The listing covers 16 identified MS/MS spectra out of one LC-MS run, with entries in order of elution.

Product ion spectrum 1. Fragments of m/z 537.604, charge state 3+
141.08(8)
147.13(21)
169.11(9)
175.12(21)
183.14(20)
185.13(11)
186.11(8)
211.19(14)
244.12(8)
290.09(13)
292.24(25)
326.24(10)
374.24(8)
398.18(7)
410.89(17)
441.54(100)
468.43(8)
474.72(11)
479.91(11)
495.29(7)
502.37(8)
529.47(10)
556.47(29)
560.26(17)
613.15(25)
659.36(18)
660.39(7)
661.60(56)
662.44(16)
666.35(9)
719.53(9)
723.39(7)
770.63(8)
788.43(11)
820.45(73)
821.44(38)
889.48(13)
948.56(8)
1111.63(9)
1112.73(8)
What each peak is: {"147.13": "y1", "244.12": "y2", "666.35": "y6", "723.39": "y7", "820.45": "y8", "410.89": "y8(2+)", "948.56": "y9", "474.72": "y9(2+)", "1111.63": "y10", "556.47": "y10(2+)", "613.15": "y11(2+)", "661.60": "y12(2+)", "441.54": "y12(3+)", "479.91": "y13(3+)", "770.63": "y14(2+)", "175.12": "b2", "290.09": "b3", "821.44": "y8 13C", "1112.73": "y10 13C"}
Sequence: ACDPIYKPGPPNNPK, 90%
Measured neutral mass: 1609.790 Da

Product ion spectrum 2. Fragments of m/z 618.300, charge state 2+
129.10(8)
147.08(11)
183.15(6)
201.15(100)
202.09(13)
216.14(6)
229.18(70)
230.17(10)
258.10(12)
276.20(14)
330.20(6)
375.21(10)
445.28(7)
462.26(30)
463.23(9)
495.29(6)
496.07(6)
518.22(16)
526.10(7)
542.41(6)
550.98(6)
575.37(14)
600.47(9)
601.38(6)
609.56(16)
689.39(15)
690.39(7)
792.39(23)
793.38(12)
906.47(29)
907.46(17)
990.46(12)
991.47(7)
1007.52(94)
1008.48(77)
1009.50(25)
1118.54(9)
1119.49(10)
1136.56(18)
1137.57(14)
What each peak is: {"147.08": "y1", "276.20": "y2", "375.21": "y3", "462.26": "y4", "575.37": "y5", "689.39": "y6", "792.39": "y7", "906.47": "y8", "1007.52": "y9", "1136.56": "y10", "229.18": "b2", "330.20": "b3", "129.10": "y1-H2O", "258.10": "y2-H2O", "445.28": "y4-NH3", "990.46": "y9-NH3", "495.29": "y9-H2O(2+)", "1118.54": "y10-H2O", "1119.49": "y10-NH3", "201.15": "a2", "609.56": "prec-H2O(2+)", "463.23": "y4 13C", "690.39": "y6 13C", "793.38": "y7 13C", "907.46": "y8 13C", "991.47": "y9-NH3 13C", "1137.57": "y10 13C"}
Sequence: VETNCNLSVEK, 90%
Measured neutral mass: 1234.585 Da

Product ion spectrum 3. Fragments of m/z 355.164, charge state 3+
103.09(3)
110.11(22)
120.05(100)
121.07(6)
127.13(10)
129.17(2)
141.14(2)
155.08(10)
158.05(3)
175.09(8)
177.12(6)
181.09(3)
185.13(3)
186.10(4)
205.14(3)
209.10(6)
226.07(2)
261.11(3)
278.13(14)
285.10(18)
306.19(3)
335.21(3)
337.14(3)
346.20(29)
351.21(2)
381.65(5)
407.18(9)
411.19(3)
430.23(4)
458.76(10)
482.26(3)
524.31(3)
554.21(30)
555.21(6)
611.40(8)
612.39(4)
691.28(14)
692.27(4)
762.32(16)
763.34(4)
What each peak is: {"175.09": "y1", "278.13": "y2", "407.18": "y3", "554.21": "y4", "691.28": "y5", "346.20": "y5(2+)", "762.32": "y6", "381.65": "y6(2+)", "430.23": "y7(2+)", "458.76": "y8(2+)", "205.14": "b2", "158.05": "y1-NH3", "261.11": "y2-NH3", "285.10": "b3-NH3", "177.12": "a2", "110.11": "immonium H", "120.05": "immonium F", "555.21": "y4 13C", "692.27": "y5 13C", "763.34": "y6 13C"}
Sequence: FGPAHFECR, 90%
Measured neutral mass: 1062.470 Da

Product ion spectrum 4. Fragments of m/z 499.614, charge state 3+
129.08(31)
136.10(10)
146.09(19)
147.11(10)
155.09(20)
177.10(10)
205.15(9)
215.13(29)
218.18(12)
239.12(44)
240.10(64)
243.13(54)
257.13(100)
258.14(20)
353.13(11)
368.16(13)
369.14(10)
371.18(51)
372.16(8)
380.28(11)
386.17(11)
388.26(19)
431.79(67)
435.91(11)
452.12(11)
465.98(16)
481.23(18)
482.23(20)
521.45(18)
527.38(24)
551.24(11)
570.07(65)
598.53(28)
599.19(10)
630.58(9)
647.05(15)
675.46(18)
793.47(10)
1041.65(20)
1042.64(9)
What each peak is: {"218.18": "y2", "527.38": "y5", "1041.65": "y10", "521.45": "y10(2+)", "570.07": "y11(2+)", "598.53": "y12(2+)", "647.05": "y13(2+)", "431.79": "y13(3+)", "675.46": "y14(2+)", "205.15": "b2", "129.08": "y1-H2O", "177.10": "a2", "1042.64": "y10 13C"}
Sequence: FGPGPPCVSKPLVAK, 90%
Measured neutral mass: 1495.820 Da

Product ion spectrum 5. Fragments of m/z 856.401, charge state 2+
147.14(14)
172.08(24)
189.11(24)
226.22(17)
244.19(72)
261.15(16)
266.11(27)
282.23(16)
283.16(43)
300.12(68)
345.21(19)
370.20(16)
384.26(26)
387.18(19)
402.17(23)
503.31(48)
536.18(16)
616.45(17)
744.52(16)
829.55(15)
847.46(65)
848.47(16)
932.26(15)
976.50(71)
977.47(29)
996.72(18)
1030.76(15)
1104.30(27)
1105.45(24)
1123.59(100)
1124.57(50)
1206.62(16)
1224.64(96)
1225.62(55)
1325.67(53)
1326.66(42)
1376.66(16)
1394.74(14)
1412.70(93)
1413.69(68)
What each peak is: {"147.14": "y1", "244.19": "y2", "345.21": "y3", "402.17": "y4", "503.31": "y5", "616.45": "y6", "744.52": "y7", "976.50": "y9", "1123.59": "y10", "1224.64": "y11", "1325.67": "y12", "1412.70": "y13", "172.08": "b2", "300.12": "b3", "387.18": "b4", "226.22": "y2-H2O", "384.26": "y4-H2O", "1206.62": "y11-H2O", "1394.74": "y13-H2O", "282.23": "b3-H2O", "283.16": "b3-NH3", "370.20": "b4-NH3", "977.47": "y9 13C", "1124.57": "y10 13C", "1225.62": "y11 13C", "1326.66": "y12 13C", "1413.69": "y13 13C"}
Sequence: NGQSTTFECQITGTPK, 90%
Measured neutral mass: 1710.787 Da

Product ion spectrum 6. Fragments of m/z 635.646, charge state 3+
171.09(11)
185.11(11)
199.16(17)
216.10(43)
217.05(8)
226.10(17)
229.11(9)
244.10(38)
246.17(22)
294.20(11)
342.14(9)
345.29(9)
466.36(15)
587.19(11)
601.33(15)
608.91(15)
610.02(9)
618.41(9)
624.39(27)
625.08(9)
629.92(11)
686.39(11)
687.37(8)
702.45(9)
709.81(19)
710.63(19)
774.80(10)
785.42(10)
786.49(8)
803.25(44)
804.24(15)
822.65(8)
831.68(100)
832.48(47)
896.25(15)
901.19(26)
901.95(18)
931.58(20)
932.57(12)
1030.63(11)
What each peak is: {"246.17": "y2", "345.29": "y3", "702.45": "y6", "931.58": "y8", "466.36": "y8(2+)", "1030.63": "y9", "608.91": "y10(2+)", "709.81": "y12(2+)", "774.80": "y13(2+)", "803.25": "y14(2+)", "831.68": "y15(2+)", "896.25": "y16(2+)", "244.10": "b2", "785.42": "y7-H2O", "226.10": "b2-H2O", "216.10": "a2", "629.92": "prec-H2O(3+)", "932.57": "y8 13C"}
Sequence: NEGGESDWVKTEEVVVK, 99%
Elemental formula: C82H129N21O31
Calculated mass: 1903.9163 Da
Bond coverage: 11 of 16
Measured neutral mass: 1903.916 Da

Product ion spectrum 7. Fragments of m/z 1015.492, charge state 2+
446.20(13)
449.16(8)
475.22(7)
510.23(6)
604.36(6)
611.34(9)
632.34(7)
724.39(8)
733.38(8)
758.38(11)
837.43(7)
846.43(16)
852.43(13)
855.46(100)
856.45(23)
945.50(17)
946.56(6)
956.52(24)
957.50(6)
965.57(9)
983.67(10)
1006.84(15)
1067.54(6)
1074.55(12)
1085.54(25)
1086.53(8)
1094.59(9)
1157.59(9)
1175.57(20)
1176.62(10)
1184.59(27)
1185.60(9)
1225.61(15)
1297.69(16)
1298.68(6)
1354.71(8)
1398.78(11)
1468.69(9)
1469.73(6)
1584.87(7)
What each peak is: {"475.22": "y4", "604.36": "y5", "758.38": "y7", "855.46": "y8", "956.52": "y9", "1085.54": "y10", "1184.59": "y11", "1297.69": "y12", "1398.78": "y13", "1584.87": "y14", "446.20": "b4", "632.34": "b5", "733.38": "b6", "846.43": "b7", "945.50": "b8", "1074.55": "b9", "1175.57": "b10", "837.43": "y8-H2O", "1067.54": "y10-H2O", "1157.59": "b10-H2O", "1006.84": "prec-H2O(2+)", "856.45": "y8 13C", "946.56": "b8 13C", "957.50": "y9 13C", "1086.53": "y10 13C", "1176.62": "b10 13C", "1185.60": "y11 13C", "1298.68": "y12 13C"}
Sequence: KDSDWTLVETPPGEEQAK, 99%
Elemental formula: C88H136N22O33
Calculated mass: 2028.9640 Da
Bond coverage: 10 of 17
Measured neutral mass: 2028.969 Da

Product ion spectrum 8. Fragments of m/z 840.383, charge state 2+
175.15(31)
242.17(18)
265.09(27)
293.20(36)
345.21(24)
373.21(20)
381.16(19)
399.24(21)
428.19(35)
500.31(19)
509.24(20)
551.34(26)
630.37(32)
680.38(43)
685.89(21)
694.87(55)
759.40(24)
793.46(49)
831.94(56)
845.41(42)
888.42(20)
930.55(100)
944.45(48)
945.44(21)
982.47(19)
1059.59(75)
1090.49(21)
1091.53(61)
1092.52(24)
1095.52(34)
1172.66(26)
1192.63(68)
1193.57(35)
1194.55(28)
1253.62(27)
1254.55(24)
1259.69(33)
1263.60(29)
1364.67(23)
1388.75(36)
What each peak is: {"500.31": "y4", "845.41": "y7", "944.45": "y8", "1091.53": "y9", "1192.63": "y10", "1263.60": "y11", "1364.67": "y12", "399.24": "b4-H2O", "945.44": "y8 13C", "1092.52": "y9 13C", "1193.57": "y10 13C"}
Sequence: EGETATFVCELSHEK, 90%
Measured neutral mass: 1678.751 Da

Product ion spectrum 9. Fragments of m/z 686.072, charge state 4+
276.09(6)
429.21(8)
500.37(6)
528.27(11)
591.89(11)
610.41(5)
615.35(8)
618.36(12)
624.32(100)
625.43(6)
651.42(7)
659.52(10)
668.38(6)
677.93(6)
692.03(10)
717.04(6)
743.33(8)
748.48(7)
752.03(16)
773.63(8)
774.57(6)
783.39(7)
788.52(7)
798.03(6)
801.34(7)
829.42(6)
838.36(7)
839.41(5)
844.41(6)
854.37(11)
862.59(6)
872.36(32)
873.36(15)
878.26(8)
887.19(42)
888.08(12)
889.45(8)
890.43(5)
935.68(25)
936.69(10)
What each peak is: {"276.09": "y2", "651.42": "y5", "788.52": "y6", "889.45": "y7", "659.52": "y12(2+)", "717.04": "y13(2+)", "838.36": "y15(2+)", "887.19": "y16(2+)", "591.89": "y16(3+)", "935.68": "y17(2+)", "624.32": "y17(3+)", "429.21": "b4", "528.27": "b5", "615.35": "b6", "801.34": "b7", "872.36": "b8", "752.03": "b21(3+)", "829.42": "y15-H2O(2+)", "783.39": "b7-H2O", "854.37": "b8-H2O", "844.41": "a8", "873.36": "b8 13C", "890.43": "y7 13C"}
Sequence: TSCHVSWAPPENDGGSQVTHYIVEK, 90%
Measured neutral mass: 2740.259 Da

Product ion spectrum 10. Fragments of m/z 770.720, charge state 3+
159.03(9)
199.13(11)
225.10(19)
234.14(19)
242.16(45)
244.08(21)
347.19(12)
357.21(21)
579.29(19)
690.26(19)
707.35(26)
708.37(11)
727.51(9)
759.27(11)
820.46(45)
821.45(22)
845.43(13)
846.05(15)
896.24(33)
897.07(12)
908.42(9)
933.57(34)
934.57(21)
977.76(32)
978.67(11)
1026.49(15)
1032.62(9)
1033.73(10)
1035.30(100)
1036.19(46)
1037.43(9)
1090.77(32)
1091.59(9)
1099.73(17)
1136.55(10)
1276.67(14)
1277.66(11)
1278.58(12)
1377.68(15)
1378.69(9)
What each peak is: {"234.14": "y2", "347.19": "y3", "579.29": "y5", "707.35": "y6", "820.46": "y7", "933.57": "y8", "1032.62": "y9", "1276.67": "y11", "845.43": "y15(2+)", "896.24": "y16(2+)", "977.76": "y17(2+)", "1035.30": "y18(2+)", "242.16": "b2", "357.21": "b3", "1278.58": "b11", "1377.68": "b12", "225.10": "b2-NH3", "690.26": "y6-NH3 or y18(3+)", "1026.49": "y18-NH3(2+) or y18-H2O(2+)", "708.37": "y6 13C", "821.45": "y7 13C", "934.57": "y8 13C", "1277.66": "y11 13C", "1378.69": "b12 13C"}
Sequence: LQDYTGVEKDEVILQCEISK, 90%
Measured neutral mass: 2309.138 Da

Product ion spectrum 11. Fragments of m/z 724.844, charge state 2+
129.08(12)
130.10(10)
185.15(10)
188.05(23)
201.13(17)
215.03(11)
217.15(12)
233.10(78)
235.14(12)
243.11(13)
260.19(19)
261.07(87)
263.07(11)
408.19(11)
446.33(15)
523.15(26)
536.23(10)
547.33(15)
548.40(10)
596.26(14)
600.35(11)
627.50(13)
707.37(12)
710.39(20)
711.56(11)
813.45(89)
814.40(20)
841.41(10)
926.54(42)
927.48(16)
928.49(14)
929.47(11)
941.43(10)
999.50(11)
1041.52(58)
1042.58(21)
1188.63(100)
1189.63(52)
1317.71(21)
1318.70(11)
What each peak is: {"260.19": "y2", "446.33": "y4", "547.33": "y5", "710.39": "y6", "813.45": "y7", "926.54": "y8", "1041.52": "y9", "1188.63": "y10", "1317.71": "y11", "261.07": "b2", "408.19": "b3", "523.15": "b4", "129.08": "y1-H2O", "243.11": "b2-H2O", "233.10": "a2", "711.56": "y6 13C", "814.40": "y7 13C", "927.48": "y8 13C", "1042.58": "y9 13C", "1189.63": "y10 13C", "1318.70": "y11 13C"}
Sequence: MEFDICYTSVLK, 90%
Measured neutral mass: 1447.673 Da

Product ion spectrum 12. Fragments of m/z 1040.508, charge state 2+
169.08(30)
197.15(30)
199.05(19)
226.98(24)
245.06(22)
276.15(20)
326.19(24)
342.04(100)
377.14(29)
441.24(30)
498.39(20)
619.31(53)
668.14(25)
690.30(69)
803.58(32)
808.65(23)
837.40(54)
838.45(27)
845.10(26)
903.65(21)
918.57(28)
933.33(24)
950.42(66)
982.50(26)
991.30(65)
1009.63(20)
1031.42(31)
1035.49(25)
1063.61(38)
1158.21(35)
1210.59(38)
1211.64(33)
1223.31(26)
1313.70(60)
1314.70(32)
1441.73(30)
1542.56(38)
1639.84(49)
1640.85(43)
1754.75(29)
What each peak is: {"276.15": "y2", "377.14": "y3", "619.31": "y5", "690.30": "y6", "837.40": "y7", "950.42": "y8", "1063.61": "y9", "1210.59": "y10", "1313.70": "y11", "1441.73": "y12", "1542.56": "y13", "1639.84": "y14", "1754.75": "y15", "991.30": "y17(2+)", "197.15": "b2", "326.19": "b3", "441.24": "b4", "169.08": "a2", "1031.42": "prec-H2O(2+)", "838.45": "y7 13C", "1211.64": "y10 13C", "1314.70": "y11 13C", "1640.85": "y14 13C"}
Sequence: VPEDPTQCFLLFANQTEK, 90%
Measured neutral mass: 2079.001 Da

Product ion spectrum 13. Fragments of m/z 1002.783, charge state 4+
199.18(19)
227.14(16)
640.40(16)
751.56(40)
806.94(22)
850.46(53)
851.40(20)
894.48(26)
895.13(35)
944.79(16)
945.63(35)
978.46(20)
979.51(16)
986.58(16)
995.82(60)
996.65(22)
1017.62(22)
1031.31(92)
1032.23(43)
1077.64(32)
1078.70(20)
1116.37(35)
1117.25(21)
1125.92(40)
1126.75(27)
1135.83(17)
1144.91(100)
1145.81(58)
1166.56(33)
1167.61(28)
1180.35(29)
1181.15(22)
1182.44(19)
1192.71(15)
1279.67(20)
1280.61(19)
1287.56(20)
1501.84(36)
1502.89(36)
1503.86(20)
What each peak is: {"850.46": "y7", "978.46": "y8", "1077.64": "y9", "1192.71": "y10", "1501.84": "y13", "751.56": "y13(2+)", "894.48": "y16(2+)", "995.82": "y18(2+)", "1031.31": "y19(2+)", "1116.37": "y21(2+)", "1144.91": "y22(2+)", "1180.35": "y23(2+)", "227.14": "b2", "1166.56": "b10", "1279.67": "b11", "640.40": "b11(2+)", "1135.83": "y22-H2O(2+)", "199.18": "a2", "986.58": "y18-H2O(2+) or b9-NH3", "851.40": "y7 13C", "1078.70": "y9 13C", "1167.61": "b10 13C", "1280.61": "b11 13C"}
Sequence: LLYECNPVAYIIEQAGGLATTGTQPVLDVKPEAIHQR, 90%
Measured neutral mass: 4007.103 Da

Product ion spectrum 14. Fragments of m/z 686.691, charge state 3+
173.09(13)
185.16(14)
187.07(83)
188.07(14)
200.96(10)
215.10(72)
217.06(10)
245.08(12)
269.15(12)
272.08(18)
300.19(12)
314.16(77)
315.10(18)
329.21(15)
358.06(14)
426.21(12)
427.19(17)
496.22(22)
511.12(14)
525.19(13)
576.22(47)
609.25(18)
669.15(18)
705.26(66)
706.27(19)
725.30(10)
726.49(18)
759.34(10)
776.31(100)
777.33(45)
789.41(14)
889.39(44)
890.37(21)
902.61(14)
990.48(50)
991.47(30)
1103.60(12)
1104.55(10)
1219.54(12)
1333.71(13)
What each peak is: {"272.08": "y2", "245.08": "y4(2+)", "576.22": "y5", "705.26": "y6", "776.31": "y7", "889.39": "y8", "990.48": "y9", "1103.60": "y10", "215.10": "b2", "314.16": "b3", "427.19": "b4", "726.49": "b7", "358.06": "y3-NH3", "759.34": "y7-NH3", "187.07": "a2", "496.22": "b5-H2O or y9(2+)", "706.27": "y6 13C", "777.33": "y7 13C", "890.37": "y8 13C", "991.47": "y9 13C", "1104.55": "y10 13C"}
Sequence: DVVLSIVNDLTIAESNCPR, 90%
Measured neutral mass: 2057.051 Da

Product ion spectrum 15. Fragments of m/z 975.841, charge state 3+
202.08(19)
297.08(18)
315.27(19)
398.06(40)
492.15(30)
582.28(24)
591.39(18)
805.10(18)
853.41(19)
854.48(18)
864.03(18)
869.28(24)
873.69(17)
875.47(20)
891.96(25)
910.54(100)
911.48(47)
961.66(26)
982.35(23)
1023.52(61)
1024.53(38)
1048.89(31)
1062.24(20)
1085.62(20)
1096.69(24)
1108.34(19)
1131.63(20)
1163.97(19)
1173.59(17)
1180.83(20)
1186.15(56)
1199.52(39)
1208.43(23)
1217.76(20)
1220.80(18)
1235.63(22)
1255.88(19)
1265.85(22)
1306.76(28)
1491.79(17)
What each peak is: {"492.15": "y4", "591.39": "y5", "853.41": "y7", "910.54": "y8", "1023.52": "y9", "1265.85": "y11", "1163.97": "y21(2+)", "1199.52": "y22(2+)", "1255.88": "y23(2+)", "202.08": "b2", "315.27": "b3", "1217.76": "b23(2+)", "864.03": "y16-H2O(2+)", "297.08": "b3-H2O", "582.28": "b6-H2O", "911.48": "y8 13C", "1024.53": "y9 13C"}
Sequence: NSITLAWGKPIYDGGSEILGYVVEICK, 90%
Measured neutral mass: 2924.501 Da

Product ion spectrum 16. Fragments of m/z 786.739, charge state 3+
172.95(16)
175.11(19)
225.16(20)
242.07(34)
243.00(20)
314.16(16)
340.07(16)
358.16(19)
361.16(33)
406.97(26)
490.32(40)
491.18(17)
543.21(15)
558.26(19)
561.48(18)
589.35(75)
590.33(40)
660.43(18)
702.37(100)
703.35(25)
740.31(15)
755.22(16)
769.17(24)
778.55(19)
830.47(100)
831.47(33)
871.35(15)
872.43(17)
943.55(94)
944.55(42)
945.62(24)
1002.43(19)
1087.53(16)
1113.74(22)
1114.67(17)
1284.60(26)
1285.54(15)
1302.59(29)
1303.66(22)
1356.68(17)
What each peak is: {"175.11": "y1", "361.16": "y3", "490.32": "y4", "589.35": "y5", "702.37": "y6", "830.47": "y7", "943.55": "y8", "1113.74": "y10", "1356.68": "y13", "358.16": "b3", "558.26": "b5", "1002.43": "b9", "1302.59": "b13", "225.16": "b2-H2O", "340.07": "b3-H2O", "871.35": "b8-H2O", "872.43": "b8-NH3", "1284.60": "b13-H2O", "491.18": "y4 13C", "703.35": "y6 13C", "831.47": "y7 13C", "1114.67": "y10 13C", "1285.54": "b13-H2O 13C", "1303.66": "b13 13C"}
Sequence: ELDLSNNCLGDAGILQLVESVR, 90%
Measured neutral mass: 2357.195 Da

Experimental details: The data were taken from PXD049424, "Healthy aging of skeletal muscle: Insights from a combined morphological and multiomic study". The material is from Homo sapiens. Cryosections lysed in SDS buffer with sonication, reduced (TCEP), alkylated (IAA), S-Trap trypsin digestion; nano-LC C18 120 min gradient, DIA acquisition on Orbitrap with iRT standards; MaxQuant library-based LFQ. The sample: material: skeletal muscle biopsy; clinical group: healthy (no neuromuscular disorder); extract: whole tissue protein lysate, tryptic digest. The digest was prepared with trypsin. Tandem mass spectra were obtained on Orbitrap Fusion Lumos by means of HCD fragmentation. Fragment m/z values are accurate only to about 0.5.